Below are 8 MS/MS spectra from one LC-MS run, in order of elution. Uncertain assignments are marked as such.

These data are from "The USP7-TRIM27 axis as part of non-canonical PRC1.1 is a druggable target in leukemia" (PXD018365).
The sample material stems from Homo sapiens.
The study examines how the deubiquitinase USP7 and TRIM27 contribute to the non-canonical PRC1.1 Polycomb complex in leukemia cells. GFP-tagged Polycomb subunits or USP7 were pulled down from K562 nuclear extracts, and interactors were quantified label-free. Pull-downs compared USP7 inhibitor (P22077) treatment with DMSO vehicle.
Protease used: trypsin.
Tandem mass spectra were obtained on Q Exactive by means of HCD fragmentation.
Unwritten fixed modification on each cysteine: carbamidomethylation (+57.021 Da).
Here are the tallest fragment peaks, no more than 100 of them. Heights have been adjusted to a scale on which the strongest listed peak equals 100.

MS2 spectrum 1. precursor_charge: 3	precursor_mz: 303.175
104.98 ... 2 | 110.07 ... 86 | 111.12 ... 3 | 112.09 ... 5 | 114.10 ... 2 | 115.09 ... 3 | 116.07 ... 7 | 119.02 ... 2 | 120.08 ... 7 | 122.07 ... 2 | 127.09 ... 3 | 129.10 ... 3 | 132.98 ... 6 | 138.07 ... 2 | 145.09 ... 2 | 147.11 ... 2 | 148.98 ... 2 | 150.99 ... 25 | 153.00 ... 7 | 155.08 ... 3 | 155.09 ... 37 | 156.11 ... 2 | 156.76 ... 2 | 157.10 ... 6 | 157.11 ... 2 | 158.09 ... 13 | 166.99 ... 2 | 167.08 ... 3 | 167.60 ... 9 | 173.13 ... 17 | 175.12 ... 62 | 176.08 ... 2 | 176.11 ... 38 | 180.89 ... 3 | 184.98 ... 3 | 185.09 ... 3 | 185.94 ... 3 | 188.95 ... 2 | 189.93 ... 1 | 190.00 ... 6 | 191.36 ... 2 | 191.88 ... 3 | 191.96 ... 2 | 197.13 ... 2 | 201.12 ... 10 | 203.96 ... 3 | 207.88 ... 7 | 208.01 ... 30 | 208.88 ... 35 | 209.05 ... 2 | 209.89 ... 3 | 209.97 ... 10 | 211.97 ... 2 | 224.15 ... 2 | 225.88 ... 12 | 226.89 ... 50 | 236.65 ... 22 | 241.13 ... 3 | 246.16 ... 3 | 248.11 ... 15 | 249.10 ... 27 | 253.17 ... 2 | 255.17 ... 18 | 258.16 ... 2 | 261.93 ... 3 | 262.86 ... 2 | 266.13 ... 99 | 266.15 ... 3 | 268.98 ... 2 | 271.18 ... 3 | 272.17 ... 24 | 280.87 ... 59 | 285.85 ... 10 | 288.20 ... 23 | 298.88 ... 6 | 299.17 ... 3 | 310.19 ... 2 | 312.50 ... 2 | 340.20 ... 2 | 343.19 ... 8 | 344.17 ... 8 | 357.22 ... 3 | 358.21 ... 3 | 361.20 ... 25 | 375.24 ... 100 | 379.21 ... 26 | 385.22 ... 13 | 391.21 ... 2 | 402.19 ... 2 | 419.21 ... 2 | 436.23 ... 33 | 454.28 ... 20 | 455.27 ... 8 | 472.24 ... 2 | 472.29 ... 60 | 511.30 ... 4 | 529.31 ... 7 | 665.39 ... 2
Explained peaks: 110.07 imm(H), 112.09 imm(R-NH3), 127.09 int GP-CO, 155.08 int GP, 157.10 int PS-CO, 157.11 y1-H2O+, 158.09 y1-NH3+, 167.08 int PS-H2O, 173.13 int SL-CO, 175.12 y1+, 185.09 int PS, 201.12 int SL, 236.65 y4++, 248.11 b2-H2O+, 249.10 b2-NH3+, 266.13 b2+, 271.18 y2-NH3+, 288.20 y2+, 299.17 int QLG, 357.22 y3-H2O+, 358.21 y3-NH3+, 361.20 b3-H2O+, 375.24 y3+, 379.21 b3+, 419.21 b4-NH3+, 436.23 b4+, 454.28 y4-H2O+, 472.29 y4+, 511.30 y5-H2O+, 529.31 y5+
Best match: HQLGPSLR 0.99
Molecular formula: C39H66N14O11 | Cleavages seen: 6 of 7

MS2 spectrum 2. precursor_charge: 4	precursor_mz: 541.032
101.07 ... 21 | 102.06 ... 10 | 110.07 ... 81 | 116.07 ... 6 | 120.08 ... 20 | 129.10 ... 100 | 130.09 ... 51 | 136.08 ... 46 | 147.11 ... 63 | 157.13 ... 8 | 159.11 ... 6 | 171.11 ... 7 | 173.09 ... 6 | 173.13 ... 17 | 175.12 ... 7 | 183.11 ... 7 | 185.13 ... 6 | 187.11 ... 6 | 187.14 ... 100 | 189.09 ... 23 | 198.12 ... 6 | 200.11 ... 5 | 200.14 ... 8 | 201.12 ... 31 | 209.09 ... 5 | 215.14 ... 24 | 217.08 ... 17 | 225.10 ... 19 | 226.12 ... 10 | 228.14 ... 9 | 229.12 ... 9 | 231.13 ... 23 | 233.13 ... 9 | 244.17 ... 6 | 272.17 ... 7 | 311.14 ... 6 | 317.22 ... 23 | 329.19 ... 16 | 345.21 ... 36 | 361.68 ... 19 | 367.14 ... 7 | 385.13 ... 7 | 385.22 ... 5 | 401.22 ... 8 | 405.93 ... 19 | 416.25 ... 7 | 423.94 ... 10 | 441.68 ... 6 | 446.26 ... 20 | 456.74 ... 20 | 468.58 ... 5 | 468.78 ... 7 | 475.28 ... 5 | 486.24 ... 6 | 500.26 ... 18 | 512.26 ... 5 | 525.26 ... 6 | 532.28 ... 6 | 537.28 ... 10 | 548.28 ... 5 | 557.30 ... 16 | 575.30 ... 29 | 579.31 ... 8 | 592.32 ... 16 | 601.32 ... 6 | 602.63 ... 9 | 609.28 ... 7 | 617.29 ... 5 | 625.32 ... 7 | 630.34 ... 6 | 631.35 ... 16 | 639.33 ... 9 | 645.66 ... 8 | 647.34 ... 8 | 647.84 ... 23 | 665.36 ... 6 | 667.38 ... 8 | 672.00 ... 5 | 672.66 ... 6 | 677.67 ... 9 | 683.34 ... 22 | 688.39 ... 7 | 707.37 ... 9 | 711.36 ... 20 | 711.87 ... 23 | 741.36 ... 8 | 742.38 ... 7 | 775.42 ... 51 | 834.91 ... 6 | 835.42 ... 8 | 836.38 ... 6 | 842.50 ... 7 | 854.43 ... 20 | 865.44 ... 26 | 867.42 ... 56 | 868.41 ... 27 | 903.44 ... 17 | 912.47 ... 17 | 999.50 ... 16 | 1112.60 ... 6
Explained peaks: 101.07 imm(Q), 102.06 imm(E), 110.07 imm(H), 129.10 y1-H2O+, 130.09 y1-NH3+, 147.11 y1+, 159.11 y3++, 200.14 a2+, 228.14 b2+, 317.22 y3+, 361.68 b6++, 367.14 int HNN[+0.9840], 446.26 y4+, 456.74 y8++, 475.28 b4-H2O+, 500.26 y9++, 525.26 b9++, 548.28 y10-NH3++, 557.30 y5-H2O+, 575.30 y5+, 592.32 y11++, 602.63 y16+++, 625.32 b11++, 647.34 y12-H2O++, 647.84 y12-NH3++, 683.34 y18+++, 688.39 y6+, 711.87 y13-NH3++, 775.42 y7+, 834.91 y15++, 835.42 y15++ 13C, 903.44 y16++, 912.47 y8+, 999.50 y9+, 1112.60 y10+
Best match: INKHNN[+0.9840]QQALSHSIEEGLK 0.55 / INKHN[+0.9840]NQQALSHSIEEGLK 0.35

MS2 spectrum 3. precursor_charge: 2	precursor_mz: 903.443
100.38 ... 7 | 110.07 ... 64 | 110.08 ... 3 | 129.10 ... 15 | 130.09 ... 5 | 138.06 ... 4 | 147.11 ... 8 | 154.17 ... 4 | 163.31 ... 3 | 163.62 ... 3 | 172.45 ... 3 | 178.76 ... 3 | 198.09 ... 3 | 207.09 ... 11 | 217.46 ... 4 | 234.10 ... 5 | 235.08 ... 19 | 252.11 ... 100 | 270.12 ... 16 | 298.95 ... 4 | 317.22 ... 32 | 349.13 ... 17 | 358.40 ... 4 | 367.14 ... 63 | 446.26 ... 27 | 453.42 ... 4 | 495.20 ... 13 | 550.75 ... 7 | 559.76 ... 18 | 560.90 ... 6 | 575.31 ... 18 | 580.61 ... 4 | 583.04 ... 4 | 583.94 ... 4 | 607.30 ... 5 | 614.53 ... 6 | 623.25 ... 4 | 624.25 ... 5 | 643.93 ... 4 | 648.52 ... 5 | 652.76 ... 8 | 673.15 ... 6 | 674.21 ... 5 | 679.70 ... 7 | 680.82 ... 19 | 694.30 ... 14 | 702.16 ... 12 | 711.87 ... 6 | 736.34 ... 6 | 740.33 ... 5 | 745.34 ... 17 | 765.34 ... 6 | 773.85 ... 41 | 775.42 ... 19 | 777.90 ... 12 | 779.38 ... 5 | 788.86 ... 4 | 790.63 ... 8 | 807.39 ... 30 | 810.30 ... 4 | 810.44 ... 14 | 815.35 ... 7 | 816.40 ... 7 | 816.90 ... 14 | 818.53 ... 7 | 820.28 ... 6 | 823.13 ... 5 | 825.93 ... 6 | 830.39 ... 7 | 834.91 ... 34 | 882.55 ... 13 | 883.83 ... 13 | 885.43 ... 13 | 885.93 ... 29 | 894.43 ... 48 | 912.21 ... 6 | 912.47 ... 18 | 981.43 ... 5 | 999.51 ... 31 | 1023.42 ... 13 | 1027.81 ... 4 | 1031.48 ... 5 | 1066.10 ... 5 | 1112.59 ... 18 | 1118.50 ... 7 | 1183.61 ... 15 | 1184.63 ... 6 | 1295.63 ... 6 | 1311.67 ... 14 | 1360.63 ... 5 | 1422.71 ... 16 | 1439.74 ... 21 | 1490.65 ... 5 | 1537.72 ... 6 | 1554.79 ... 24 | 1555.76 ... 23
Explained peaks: 110.07 imm(H), 129.10 y1-H2O+, 130.09 y1-NH3+, 147.11 y1+, 234.10 b2-H2O+, 235.08 b2-NH3+, 252.11 b2+, 317.22 y3+, 349.13 b3-H2O+, 367.14 b3+, 446.26 y4+, 495.20 b4+, 550.75 b10-H2O++, 559.76 b10++, 575.31 y5+, 623.25 b5+, 680.82 b12++, 694.30 b6+, 711.87 y13-NH3++, 736.34 b13-H2O++, 745.34 b13++, 765.34 b14-NH3++, 773.85 b14++, 775.42 y7+, 777.90 y14++, 779.38 a7+, 807.39 b7+, 830.39 b15++, 834.91 y15++, 894.43 parent-H2O++, 912.47 y8+, 999.51 y9+, 1031.48 b9+, 1112.59 y10+, 1118.50 b10+, 1311.67 y12+, 1360.63 b12+, 1422.71 y13-NH3+, 1439.74 y13+, 1554.79 y14+
Best match: HNN[+0.9840]QQALSHSIEEGLK 0.99
Molecular formula: C75H120N24O28 | Cleavages seen: 15 of 15

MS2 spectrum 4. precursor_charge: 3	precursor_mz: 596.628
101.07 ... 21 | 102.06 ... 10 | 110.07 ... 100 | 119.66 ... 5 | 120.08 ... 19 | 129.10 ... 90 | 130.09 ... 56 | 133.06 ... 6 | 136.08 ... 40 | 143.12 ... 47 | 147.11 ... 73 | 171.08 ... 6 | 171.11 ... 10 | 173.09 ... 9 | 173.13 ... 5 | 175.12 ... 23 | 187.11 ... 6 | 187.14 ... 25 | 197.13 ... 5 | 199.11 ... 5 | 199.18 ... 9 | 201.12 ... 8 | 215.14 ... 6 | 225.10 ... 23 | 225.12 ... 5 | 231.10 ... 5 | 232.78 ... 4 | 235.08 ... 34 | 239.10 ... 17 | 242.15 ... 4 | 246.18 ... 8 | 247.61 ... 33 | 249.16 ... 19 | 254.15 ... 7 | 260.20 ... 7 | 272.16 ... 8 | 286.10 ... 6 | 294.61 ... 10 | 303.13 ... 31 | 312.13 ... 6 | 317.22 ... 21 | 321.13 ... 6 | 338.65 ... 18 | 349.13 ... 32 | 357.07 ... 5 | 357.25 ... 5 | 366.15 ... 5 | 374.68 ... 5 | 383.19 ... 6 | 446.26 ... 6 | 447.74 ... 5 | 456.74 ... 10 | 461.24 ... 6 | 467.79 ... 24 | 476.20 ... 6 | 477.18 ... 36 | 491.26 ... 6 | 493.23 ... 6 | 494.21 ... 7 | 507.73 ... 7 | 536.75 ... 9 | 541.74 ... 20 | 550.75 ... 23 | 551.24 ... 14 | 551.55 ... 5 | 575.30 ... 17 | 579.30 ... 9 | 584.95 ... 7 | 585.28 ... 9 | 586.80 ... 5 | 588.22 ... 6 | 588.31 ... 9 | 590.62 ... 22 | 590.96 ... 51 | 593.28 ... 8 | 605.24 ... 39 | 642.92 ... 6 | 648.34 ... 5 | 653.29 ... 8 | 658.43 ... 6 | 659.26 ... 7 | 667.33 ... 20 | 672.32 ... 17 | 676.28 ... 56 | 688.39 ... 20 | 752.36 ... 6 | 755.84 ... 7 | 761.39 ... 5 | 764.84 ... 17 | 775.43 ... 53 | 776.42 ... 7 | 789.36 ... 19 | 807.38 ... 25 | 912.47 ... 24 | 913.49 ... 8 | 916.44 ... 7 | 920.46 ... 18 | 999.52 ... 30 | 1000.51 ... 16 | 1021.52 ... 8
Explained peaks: -
Best match: no peptide assigned

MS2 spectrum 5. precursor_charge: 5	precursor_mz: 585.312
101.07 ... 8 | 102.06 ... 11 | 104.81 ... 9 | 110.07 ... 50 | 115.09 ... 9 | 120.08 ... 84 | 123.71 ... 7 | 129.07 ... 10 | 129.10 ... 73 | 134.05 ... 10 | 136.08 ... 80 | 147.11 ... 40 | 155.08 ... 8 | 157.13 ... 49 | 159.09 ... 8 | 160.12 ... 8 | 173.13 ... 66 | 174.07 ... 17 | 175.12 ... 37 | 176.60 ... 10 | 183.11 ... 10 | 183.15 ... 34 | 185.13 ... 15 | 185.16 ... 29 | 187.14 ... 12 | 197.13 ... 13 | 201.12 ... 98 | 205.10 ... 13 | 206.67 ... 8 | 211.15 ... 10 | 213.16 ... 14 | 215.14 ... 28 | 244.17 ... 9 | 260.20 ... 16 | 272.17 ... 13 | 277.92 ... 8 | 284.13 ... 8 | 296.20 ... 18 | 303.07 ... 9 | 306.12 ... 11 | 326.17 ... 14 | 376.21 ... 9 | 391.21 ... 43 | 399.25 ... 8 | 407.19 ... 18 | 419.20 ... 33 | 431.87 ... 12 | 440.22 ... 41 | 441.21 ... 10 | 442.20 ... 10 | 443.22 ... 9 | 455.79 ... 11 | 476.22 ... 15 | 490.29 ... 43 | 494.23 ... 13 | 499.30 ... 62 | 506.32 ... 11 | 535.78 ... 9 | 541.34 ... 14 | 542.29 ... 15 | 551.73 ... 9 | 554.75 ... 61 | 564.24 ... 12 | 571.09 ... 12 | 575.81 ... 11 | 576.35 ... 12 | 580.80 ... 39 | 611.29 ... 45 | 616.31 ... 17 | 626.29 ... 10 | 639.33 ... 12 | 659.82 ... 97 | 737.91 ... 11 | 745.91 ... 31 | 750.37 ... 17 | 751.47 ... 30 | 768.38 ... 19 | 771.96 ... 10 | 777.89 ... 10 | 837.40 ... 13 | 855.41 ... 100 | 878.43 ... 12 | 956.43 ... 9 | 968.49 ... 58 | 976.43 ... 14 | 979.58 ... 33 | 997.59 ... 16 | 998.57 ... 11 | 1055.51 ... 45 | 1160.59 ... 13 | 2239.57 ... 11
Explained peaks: 110.07 imm(H), 175.12 y1+, 326.17 int PLD, 399.25 b7++, 407.19 int PPPD, 440.22 y12+++, 443.22 y3+, 455.79 b8++, 490.29 b9-H2O++, 499.30 b9++, 506.32 b4+, 542.29 y4+, 554.75 y10++, 611.29 y11++, 659.82 y12++, 745.91 b14++, 750.37 y6+, 878.43 y8+, 976.43 y9-NH3+, 979.58 b9-H2O+, 997.59 b9+
Best match: HVIRPPPISPPPDSLPLDDGAAHVMHR as its M+1 isotope 0.99
Molecular formula: C130H205N39O36S | Cleavages seen: 13 of 26

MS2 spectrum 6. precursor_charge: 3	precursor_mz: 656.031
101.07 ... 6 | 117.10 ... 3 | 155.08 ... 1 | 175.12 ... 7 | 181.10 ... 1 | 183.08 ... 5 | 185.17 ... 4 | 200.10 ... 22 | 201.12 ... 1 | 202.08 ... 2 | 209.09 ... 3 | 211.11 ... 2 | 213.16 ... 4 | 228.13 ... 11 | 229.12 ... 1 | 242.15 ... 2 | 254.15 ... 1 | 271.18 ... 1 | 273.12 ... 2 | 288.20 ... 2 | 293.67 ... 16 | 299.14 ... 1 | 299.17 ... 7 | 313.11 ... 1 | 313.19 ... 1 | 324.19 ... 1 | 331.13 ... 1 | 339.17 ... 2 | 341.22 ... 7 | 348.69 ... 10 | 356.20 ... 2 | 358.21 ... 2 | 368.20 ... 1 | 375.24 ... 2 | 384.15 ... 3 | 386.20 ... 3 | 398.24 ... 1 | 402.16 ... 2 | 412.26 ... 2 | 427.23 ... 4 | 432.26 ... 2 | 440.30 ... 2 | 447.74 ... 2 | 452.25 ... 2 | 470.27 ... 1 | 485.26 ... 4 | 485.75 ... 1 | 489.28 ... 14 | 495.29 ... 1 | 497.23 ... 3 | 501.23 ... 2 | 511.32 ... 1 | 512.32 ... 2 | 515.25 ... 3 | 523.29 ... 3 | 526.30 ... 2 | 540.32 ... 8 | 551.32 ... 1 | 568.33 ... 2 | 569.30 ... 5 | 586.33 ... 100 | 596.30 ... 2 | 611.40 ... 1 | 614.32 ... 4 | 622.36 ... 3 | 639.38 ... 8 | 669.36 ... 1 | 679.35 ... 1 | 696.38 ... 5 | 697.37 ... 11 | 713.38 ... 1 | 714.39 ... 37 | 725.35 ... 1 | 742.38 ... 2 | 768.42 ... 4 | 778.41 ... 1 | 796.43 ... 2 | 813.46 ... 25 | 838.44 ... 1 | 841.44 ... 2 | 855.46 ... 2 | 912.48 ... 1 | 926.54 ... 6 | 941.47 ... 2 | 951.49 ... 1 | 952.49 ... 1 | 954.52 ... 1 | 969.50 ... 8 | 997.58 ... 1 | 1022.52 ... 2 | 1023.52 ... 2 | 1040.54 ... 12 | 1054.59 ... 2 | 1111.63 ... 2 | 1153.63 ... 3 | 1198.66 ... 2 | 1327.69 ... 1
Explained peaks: 101.07 a1+, 175.12 y1+, 211.11 b2-NH3+, 228.13 b2+, 271.18 y2-NH3+, 288.20 y2+, 339.17 b3-NH3+, 356.20 b3+, 358.21 y3-NH3+, 375.24 y3+, 452.25 b4-NH3+, 526.30 y10-NH3++, 551.32 b5-NH3+, 796.43 b16++, 813.46 y7+, 841.44 b8+, 1153.63 b12+
Best match: QVQLVQ[+0.9840]SGGGVVQPGRSLR 0.25 / QVQ[+0.9840]LVQSGGGVVQPGRSLR 0.15 / Q[+0.9840]VQLVQSGGGVVQPGRSLR 0.10 / QVQLVQSGGGVVQPGRSLR as its M+1 isotope 0.05

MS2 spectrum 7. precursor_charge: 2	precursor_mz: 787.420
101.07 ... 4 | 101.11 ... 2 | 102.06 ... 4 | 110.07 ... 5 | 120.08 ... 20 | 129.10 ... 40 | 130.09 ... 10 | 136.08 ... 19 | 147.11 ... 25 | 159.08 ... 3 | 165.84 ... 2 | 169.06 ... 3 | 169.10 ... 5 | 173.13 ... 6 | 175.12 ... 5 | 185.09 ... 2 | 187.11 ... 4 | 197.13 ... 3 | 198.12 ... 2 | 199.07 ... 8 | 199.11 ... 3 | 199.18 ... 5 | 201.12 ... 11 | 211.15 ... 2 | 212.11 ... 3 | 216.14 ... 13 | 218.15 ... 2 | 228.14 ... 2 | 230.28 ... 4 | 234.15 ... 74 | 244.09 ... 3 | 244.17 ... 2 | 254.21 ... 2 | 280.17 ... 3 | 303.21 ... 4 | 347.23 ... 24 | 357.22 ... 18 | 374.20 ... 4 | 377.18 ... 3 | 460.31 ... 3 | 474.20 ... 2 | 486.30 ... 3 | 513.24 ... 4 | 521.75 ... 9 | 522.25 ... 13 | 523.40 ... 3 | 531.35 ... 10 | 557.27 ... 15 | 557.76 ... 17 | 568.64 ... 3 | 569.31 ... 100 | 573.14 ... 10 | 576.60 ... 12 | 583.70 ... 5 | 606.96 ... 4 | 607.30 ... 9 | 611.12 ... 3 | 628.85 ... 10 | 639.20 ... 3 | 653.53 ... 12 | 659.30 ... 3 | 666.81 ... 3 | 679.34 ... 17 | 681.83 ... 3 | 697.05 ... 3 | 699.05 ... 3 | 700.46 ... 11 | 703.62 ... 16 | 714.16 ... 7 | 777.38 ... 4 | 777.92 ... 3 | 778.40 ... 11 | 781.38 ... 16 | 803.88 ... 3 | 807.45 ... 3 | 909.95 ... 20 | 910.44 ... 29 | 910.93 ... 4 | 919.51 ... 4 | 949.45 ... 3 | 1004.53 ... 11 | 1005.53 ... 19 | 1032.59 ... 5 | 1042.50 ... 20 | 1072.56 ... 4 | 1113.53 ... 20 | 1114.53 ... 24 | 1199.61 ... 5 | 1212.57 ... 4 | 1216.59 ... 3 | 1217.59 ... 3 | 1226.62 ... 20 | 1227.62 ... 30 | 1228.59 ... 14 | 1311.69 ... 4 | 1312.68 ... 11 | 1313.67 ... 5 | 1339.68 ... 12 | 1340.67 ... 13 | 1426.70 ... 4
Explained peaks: 101.11 imm(K), 120.08 imm(F), 129.10 y1-H2O+, 130.09 y1-NH3+, 147.11 y1+, 173.13 a2+, 201.12 b2+, 216.14 y2-H2O+, 234.15 y2+, 347.23 y3+, 357.22 b3+, 460.31 y4+, 513.24 b9-H2O++, 522.25 b9++, 531.35 y5+, 557.76 b10++, 569.31 b5+, 778.40 parent-H2O++, 781.38 b7+, 910.44 b8-H2O+, 1005.53 y9+, 1114.53 b10+, 1199.61 y11-H2O+, 1217.59 y11+, 1227.62 b11+, 1340.67 b12+
Best match: SLRPDPN[+0.9840]FDALISK 0.80 / SLRPDPNFDALISK as its M+1 isotope 0.15

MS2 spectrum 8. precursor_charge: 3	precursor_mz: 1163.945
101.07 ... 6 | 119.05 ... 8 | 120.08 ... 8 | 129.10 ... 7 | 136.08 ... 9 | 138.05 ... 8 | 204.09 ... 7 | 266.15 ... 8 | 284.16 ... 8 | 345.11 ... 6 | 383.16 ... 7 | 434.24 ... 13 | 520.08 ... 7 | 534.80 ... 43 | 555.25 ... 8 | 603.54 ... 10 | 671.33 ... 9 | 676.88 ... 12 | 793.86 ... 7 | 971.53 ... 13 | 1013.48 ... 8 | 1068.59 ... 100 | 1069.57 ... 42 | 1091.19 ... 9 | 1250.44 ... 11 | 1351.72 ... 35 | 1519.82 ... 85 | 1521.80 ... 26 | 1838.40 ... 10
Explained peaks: 266.15 int PAP, 284.16 int PSV, 534.80 y10++, 671.33 b7+, 971.53 y9+, 1068.59 y10+, 1519.82 y15+
Best match: AESVANVNANTPSSELVALTPAPSVPPPTLAMVSR as its M+2 isotope 0.50